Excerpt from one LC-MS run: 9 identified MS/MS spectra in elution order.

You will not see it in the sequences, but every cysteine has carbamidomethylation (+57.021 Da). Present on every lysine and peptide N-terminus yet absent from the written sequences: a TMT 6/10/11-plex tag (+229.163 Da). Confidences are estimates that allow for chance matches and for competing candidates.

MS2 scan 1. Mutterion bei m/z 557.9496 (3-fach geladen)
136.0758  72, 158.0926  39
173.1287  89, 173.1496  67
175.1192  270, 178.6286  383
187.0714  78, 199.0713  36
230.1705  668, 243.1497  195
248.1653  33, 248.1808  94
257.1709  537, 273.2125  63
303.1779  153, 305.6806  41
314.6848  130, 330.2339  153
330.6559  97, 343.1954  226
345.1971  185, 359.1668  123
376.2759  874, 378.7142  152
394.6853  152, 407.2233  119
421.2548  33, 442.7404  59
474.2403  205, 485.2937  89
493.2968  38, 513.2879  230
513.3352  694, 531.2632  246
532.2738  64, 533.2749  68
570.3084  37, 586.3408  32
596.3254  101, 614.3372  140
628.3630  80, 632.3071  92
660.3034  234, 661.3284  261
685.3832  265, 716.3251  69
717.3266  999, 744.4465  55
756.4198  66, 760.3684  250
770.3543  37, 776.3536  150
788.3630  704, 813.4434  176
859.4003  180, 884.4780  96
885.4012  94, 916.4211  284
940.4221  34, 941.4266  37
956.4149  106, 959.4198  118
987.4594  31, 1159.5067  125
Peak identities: 376.2759 is y_1 +K; 513.3352 is y_2 +H; 257.1709 is y_2++; 628.3630 is y_3 +D; 314.6848 is y_3++; 685.3832 is y_4 +G; 343.1954 is y_4++; 756.4198 is y_5 +A; 378.7142 is y_5++; 813.4434 is y_6 +G; 407.2233 is y_6++; 884.4780 is y_7 +A; 442.7404 is y_7++; 345.1971 is b_1 +D; 474.2403 is b_2 +E; 531.2632 is b_3 +G; 660.3034 is b_4 +E; 717.3266 is b_5 +G; 788.3630 is b_6 +A; 859.4003 is b_7 +A; 916.4211 is b_8 +G; 987.4594 is b_9 +A; 1159.5067 is b_11 +GD; 305.6806 is y_3-H2O++; 770.3543 is b_6-H2O; 632.3071 is a_4; 760.3684 is a_6; 187.0714 is int(EG); 230.1705 is cleaved tag
Top candidate: DEGEGAAGAGDHK - very strong, 99%
Mods: only the fixed ones
Elemental formula: C63[13C]8H112N18[15N]2O26
Calculated mass: 1670.8266 Da
Explained intensity: 67%
Cleavages seen: 12 of 12
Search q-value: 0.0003

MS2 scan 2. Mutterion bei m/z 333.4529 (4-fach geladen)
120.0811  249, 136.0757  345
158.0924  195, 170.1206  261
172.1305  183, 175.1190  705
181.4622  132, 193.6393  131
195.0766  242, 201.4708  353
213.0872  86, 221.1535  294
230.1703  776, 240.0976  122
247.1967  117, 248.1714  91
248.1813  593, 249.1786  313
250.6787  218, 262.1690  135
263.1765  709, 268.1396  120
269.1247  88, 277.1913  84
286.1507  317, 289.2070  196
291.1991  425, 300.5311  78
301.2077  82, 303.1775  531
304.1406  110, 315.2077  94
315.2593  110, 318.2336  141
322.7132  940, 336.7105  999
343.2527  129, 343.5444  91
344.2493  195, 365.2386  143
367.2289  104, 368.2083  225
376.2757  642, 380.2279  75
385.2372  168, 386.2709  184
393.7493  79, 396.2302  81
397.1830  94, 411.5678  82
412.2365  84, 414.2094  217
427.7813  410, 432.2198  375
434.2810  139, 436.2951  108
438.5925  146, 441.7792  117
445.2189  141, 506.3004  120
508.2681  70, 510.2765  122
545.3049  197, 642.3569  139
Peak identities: 175.1190 is y_1 +R; 303.1775 is y_2 +Q; 432.2198 is y_3 +E; 545.3049 is y_4 +L; 642.3569 is y_5 +P; 386.2709 is b_1 +R; 193.6393 is b_1++; 181.4622 is b_2+++ +R; 393.7493 is b_4++ +FP; 300.5311 is b_5+++ +L; 343.5444 is b_6+++ +E; 158.0924 is y_1-NH3; 286.1507 is y_2-NH3; 414.2094 is y_3-H2O; 263.1765 is b_2-NH3++; 336.7105 is b_3-NH3++; 385.2372 is b_4-NH3++; 441.7792 is b_5-NH3++; 506.3004 is b_6-NH3++; 120.0811 is imm. F; 230.1703 is cleaved tag
Top candidate: RRFPLEQR - very strong, 99%
Mods: only the fixed ones
Elemental formula: C56[13C]4H100N19[15N]O14
Calculated mass: 1329.7832 Da
Explained intensity: 43%
Cleavages seen: 7 of 7
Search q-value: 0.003

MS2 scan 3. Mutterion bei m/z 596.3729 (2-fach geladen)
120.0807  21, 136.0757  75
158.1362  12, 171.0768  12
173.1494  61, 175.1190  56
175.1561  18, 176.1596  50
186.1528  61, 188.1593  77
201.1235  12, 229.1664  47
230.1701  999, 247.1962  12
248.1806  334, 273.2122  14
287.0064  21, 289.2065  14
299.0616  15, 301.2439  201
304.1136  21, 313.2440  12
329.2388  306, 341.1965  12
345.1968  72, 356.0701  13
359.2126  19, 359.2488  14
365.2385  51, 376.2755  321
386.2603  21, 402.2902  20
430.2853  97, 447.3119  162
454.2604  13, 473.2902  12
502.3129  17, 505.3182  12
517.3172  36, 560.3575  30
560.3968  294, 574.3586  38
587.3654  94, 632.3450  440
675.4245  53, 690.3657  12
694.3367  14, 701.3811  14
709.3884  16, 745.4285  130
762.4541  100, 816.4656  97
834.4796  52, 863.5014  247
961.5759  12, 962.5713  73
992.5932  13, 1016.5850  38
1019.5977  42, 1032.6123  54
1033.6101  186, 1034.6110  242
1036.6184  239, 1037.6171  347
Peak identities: 376.2755 is y_1 +K; 447.3119 is y_2 +A; 560.3968 is y_3 +L; 675.4245 is y_4 +D; 762.4541 is y_5 +S; 863.5014 is y_6 +T; 329.2388 is b_1 +V; 430.2853 is b_2 +T; 517.3172 is b_3 +S; 632.3450 is b_4 +D; 745.4285 is b_5 +L; 816.4656 is b_6 +A; 359.2488 is y_1-NH3; 301.2439 is a_1; 402.2902 is a_2; 587.3654 is prec-H2O++; 304.1136 is int(TSD); 230.1701 is cleaved tag
Top candidate: VTSDLAK - very strong, 99%
Mods: only the fixed ones
Elemental formula: C47[13C]8H96N10[15N]2O16
Calculated mass: 1190.7276 Da
Explained intensity: 58%
Cleavages seen: 6 of 6
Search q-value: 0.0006

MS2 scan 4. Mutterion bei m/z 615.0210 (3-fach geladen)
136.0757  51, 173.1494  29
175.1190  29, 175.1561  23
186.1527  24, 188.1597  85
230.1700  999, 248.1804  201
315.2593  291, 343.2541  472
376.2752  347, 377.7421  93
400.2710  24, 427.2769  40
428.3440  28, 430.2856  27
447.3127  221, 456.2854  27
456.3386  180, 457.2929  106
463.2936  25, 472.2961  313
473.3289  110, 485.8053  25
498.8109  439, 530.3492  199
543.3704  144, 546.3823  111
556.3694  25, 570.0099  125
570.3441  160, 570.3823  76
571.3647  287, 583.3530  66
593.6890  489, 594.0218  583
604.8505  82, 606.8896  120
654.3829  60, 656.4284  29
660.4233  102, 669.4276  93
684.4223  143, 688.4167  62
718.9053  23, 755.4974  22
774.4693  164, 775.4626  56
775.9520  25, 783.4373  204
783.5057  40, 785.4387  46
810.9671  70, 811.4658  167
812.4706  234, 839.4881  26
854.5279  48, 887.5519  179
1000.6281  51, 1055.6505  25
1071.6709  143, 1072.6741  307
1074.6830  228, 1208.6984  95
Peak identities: 376.2752 is y_1 +K; 473.3289 is y_2 +P; 530.3492 is y_3 +G; 400.2710 is y_5++ +IR; 457.2929 is y_6++ +N; 343.2541 is b_1 +L; 472.2961 is b_2 +E; 571.3647 is b_3 +V; 783.4373 is b_5 +PD; 669.4276 is y_4-NH3; 1208.6984 is y_9-CH4SO; 315.2593 is a_1; 543.3704 is a_3; 593.6890 is prec-CH4SO+++; 230.1700 is cleaved tag; 594.0218 is prec-CH4SO+++ isotope
Top candidate: LEVPDM[Oxidation]NIRGPK - very strong, 99%
Mods: oxidation on M6
Elemental formula: C75[13C]8H141N19[15N]2O23S
Calculated mass: 1842.0439 Da
Explained intensity: 51%
Cleavages seen: 9 of 11
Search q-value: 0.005

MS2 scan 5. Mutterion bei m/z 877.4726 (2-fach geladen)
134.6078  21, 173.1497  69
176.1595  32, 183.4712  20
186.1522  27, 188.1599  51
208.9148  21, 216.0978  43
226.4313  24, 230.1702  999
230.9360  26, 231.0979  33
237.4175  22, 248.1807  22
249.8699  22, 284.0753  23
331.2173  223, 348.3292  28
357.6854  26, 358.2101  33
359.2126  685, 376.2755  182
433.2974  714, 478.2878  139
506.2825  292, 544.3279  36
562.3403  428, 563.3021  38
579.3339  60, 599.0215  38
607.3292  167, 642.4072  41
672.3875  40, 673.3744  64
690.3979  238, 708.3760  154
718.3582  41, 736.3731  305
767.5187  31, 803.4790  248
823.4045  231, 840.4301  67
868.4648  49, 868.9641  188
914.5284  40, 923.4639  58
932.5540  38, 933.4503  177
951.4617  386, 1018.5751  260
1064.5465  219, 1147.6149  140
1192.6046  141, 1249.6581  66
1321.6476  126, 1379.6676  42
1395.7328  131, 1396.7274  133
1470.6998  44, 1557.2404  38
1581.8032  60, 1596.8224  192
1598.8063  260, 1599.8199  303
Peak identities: 376.2755 is y_1 +K; 433.2974 is y_2 +G; 562.3403 is y_3 +E; 690.3979 is y_4 +Q; 803.4790 is y_5 +L; 1018.5751 is y_7 +SQ; 1147.6149 is y_8 +E; 1395.7328 is y_10 +FT; 359.2126 is b_1 +E; 506.2825 is b_2 +F; 607.3292 is b_3 +T; 736.3731 is b_4 +E; 823.4045 is b_5 +S; 951.4617 is b_6 +Q; 1064.5465 is b_7 +L; 1192.6046 is b_8 +Q; 1321.6476 is b_9 +E; 544.3279 is y_3-H2O; 672.3875 is y_4-H2O; 673.3744 is y_4-NH3; 718.3582 is b_4-H2O; 933.4503 is b_6-H2O; 331.2173 is a_1; 478.2878 is a_2; 579.3339 is a_3; 708.3760 is a_4; 923.4639 is a_6; 868.4648 is prec-H2O++; 868.9641 is prec-NH3++; 216.0978 is int(SQ); 231.0979 is int(TE); 230.1702 is cleaved tag; 1396.7274 is y_10 isotope
Top candidate: EFTESQLQEGK - very strong, 99%
Mods: only the fixed ones
Elemental formula: C71[13C]8H126N16[15N]2O26
Calculated mass: 1752.9300 Da
Explained intensity: 81%
Cleavages seen: 10 of 10
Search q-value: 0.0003

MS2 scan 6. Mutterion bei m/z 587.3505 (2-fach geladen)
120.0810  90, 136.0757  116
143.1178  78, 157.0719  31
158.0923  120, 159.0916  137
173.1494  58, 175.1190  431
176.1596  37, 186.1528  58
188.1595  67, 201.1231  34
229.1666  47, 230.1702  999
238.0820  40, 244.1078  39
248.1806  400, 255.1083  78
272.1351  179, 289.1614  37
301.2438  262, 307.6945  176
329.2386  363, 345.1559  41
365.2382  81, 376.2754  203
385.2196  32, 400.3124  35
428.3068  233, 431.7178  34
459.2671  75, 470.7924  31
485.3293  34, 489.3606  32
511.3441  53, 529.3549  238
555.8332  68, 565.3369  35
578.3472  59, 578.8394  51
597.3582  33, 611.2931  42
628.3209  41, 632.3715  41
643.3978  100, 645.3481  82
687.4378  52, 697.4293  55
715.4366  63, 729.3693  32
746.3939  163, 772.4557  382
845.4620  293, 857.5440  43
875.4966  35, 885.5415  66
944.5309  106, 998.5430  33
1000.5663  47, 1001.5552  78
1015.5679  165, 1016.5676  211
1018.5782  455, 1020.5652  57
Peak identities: 175.1190 is y_1 +R; 289.1614 is y_2 +N; 459.2671 is y_4 +GL; 645.3481 is y_5 +W; 746.3939 is y_6 +T; 845.4620 is y_7 +V; 329.2386 is b_1 +V; 428.3068 is b_2 +V; 529.3549 is b_3 +T; 715.4366 is b_4 +W; 772.4557 is b_5 +G; 885.5415 is b_6 +L; 158.0923 is y_1-NH3; 272.1351 is y_2-NH3; 385.2196 is y_3-NH3; 628.3209 is y_5-NH3; 729.3693 is y_6-NH3; 511.3441 is b_3-H2O; 697.4293 is b_4-H2O; 301.2438 is a_1; 400.3124 is a_2; 687.4378 is a_4; 857.5440 is a_6; 578.3472 is prec-H2O++; 578.8394 is prec-NH3++; 201.1231 is int(VT); 244.1078 is int(WG); 345.1559 is int(TWG); 159.0916 is imm. W; 230.1702 is cleaved tag
Top candidate: VVTWGLNR - very strong, 99%
Mods: only the fixed ones
Elemental formula: C51[13C]4H89N14[15N]O13
Calculated mass: 1172.6869 Da
Explained intensity: 59%
Cleavages seen: 7 of 7
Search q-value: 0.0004

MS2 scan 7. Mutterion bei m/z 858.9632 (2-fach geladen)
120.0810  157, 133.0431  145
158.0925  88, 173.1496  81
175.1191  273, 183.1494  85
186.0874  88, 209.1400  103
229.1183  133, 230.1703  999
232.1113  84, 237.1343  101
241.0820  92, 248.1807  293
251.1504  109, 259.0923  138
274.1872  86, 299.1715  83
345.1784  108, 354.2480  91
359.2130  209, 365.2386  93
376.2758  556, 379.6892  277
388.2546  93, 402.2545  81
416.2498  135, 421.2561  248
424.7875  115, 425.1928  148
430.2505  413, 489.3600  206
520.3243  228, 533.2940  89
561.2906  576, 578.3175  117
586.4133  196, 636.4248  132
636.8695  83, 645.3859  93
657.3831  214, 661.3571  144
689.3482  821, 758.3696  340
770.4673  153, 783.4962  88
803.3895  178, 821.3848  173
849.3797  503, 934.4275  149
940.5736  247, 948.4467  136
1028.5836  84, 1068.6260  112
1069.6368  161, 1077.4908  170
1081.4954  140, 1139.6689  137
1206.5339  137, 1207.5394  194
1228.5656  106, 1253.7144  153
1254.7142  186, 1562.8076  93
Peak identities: 376.2758 is y_1 +K; 489.3600 is y_2 +I; 636.4248 is y_3 +F; 783.4962 is y_4 +F; 1028.5836 is y_6 +NM; 416.2498 is b_1 +W; 689.3482 is b_4 +TGD; 803.3895 is b_5 +N; 934.4275 is b_6 +M; 1081.4954 is b_7 +F; 1228.5656 is b_8 +F; 388.2546 is a_1; 120.0810 is imm. F; 230.1703 is cleaved tag
Top candidate: WTGDNMFFIK - very strong, 99%
Mods: only the fixed ones
Elemental formula: C76[13C]8H123N15[15N]2O19S
Calculated mass: 1715.9111 Da
Explained intensity: 31%
Cleavages seen: 7 of 9
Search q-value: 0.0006

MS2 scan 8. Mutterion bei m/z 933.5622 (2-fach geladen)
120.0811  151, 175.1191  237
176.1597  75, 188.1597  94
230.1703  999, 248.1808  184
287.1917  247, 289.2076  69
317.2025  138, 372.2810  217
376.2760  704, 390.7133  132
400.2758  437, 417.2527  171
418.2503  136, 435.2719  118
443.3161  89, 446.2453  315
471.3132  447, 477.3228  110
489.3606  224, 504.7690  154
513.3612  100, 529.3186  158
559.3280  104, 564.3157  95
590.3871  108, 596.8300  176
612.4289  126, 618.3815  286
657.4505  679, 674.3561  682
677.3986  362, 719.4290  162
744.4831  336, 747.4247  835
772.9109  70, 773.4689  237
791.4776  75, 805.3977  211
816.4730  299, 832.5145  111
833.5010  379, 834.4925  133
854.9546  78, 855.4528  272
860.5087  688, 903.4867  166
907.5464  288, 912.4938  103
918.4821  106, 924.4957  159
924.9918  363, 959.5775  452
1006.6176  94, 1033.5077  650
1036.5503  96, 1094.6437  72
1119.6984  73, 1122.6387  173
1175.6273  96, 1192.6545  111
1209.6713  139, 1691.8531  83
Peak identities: 376.2760 is y_1 +K; 489.3606 is y_2 +I; 657.4505 is y_4 +PA; 744.4831 is y_5 +S; 907.5464 is y_6 +Y; 1006.6176 is y_7 +V; 1119.6984 is y_8 +L; 287.1917 is b_1 +G; 400.2758 is b_2 +L; 471.3132 is b_3 +A; 618.3815 is b_4 +F; 747.4247 is b_5 +E; 860.5087 is b_6 +L; 959.5775 is b_7 +V; 1122.6387 is b_8 +Y; 1209.6713 is b_9 +S; 372.2810 is a_2; 443.3161 is a_3; 590.3871 is a_4; 719.4290 is a_5; 832.5145 is a_6; 1094.6437 is a_8; 120.0811 is imm. F; 230.1703 is cleaved tag
Top candidate: GLAFELVYSPAIK - very strong, 99%
Mods: only the fixed ones
Elemental formula: C84[13C]8H146N16[15N]2O22
Calculated mass: 1865.1068 Da
Explained intensity: 52%
Cleavages seen: 11 of 12
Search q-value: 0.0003

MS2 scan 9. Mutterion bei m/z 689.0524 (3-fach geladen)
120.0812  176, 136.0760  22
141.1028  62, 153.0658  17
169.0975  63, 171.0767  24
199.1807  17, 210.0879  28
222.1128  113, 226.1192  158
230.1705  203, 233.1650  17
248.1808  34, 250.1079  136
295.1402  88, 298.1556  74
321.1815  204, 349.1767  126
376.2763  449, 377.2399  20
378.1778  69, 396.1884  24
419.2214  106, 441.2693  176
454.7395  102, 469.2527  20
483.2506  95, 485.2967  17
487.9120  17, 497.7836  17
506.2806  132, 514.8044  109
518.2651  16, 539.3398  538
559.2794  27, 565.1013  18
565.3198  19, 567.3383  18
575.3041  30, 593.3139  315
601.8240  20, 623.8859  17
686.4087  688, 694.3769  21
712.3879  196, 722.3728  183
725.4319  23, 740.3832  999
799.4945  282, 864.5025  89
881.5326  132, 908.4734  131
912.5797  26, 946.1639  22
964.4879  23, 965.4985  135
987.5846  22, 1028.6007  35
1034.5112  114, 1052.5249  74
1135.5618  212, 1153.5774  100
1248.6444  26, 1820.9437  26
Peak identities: 376.2763 is y_1 +K; 539.3398 is y_2 +Y; 686.4087 is y_3 +F; 799.4945 is y_4 +I; 912.5797 is y_5 +L; 377.2399 is b_1 +F; 506.2806 is b_2 +E; 593.3139 is b_3 +S; 740.3832 is b_4 +F; 908.4734 is b_6 +PA; 965.4985 is b_7 +G; 1052.5249 is b_8 +S; 1153.5774 is b_9 +T; 575.3041 is b_3-H2O; 722.3728 is b_4-H2O; 1034.5112 is b_8-H2O; 1135.5618 is b_9-H2O; 1248.6444 is b_10-H2O; 565.3198 is a_3; 712.3879 is a_4; 141.1028 is int(PA-CO); 169.0975 is int(PA); 226.1192 is int(PAG); 120.0812 is imm. F; 136.0760 is imm. Y; 230.1705 is cleaved tag
Top candidate: FESFPAGSTLIFYK - very strong, 99%
Mods: only the fixed ones
Elemental formula: C95[13C]8H151N17[15N]2O25
Calculated mass: 2064.1338 Da
Explained intensity: 71%
Cleavages seen: 12 of 13
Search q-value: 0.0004

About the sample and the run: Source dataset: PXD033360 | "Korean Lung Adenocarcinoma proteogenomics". Taxonomy: Homo sapiens. Proteogenomic study of lung adenocarcinoma in never-smokers lacking EGFR and ALK alterations, integrating genome, transcriptome and TMT-based proteome and phosphoproteome of tumors and adjacent normal tissue. Tumors were classified into proliferation, immune, angiogenesis and metabolism subgroups with distinct outcomes. Each run is one high-pH fraction of a TMT 10-plex set mixing several patients' samples. The sample: material: lung tissue; clinical group: never-smoker lung adenocarcinoma without EGFR or ALK alteration; extract: tryptic peptides, high-pH reversed-phase fraction, global proteome; fraction: 22. The protein sample was treated with trypsin for digestion. Instrument and fragmentation method: Q Exactive, HCD.